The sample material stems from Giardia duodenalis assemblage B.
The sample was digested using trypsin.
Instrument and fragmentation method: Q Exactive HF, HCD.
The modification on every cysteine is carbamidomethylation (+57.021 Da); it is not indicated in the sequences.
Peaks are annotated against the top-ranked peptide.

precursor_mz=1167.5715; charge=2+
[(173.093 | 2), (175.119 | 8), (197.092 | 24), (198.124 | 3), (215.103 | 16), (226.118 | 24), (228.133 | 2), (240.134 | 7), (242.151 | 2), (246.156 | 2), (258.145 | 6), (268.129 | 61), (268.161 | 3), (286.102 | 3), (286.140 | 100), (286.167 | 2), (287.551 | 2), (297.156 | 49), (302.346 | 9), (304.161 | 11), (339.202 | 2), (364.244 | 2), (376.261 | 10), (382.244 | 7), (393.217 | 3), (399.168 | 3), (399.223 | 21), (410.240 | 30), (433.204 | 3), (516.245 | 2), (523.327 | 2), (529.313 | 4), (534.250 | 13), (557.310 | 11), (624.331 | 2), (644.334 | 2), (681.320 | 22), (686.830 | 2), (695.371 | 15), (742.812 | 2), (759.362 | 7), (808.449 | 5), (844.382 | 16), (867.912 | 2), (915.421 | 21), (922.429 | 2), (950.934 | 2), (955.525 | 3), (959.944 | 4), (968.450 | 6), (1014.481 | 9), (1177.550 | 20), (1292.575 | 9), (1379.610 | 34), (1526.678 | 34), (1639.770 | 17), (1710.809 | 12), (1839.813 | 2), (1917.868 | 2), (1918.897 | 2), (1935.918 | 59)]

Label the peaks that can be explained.
175.119 -> y1; 304.161 -> y2; 433.204 -> y3; 534.250 -> y4; 681.320 -> y5; 844.382 -> y6; 915.421 -> y7; 1014.481 -> y8; 1177.550 -> y9; 1292.575 -> y10; 1379.610 -> y11; 1526.678 -> y12; 1639.770 -> y13; 1710.809 -> y14; 1935.918 -> y16; 968.450 -> y16^2; 215.103 -> b2; 286.140 -> b3; 399.223 -> b4; 624.331 -> b6; 695.371 -> b7; 808.449 -> b8; 955.525 -> b9; 516.245 -> y4-H2O; 1918.897 -> y16-NH3; 959.944 -> y16-NH3^2; 197.092 -> b2-H2O; 268.129 -> b3-H2O; 258.145 -> a3; 173.093 -> int(TA); 198.124 -> int(PQ-CO); 226.118 -> int(PQ); 297.156 -> int(PQA); 339.202 -> int(LPQ); 410.240 -> int(ALPQ); 557.310 -> int(PQALF)

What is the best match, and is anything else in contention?
(+42.01)-ATALPQALFSDYVAYFTEER
Certainty: very high, 99%

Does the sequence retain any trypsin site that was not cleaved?
No missed cleavages.

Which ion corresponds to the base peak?
The identity of the m/z 286.140 peak is b3: the first 3 residues (ATA), charge 1+.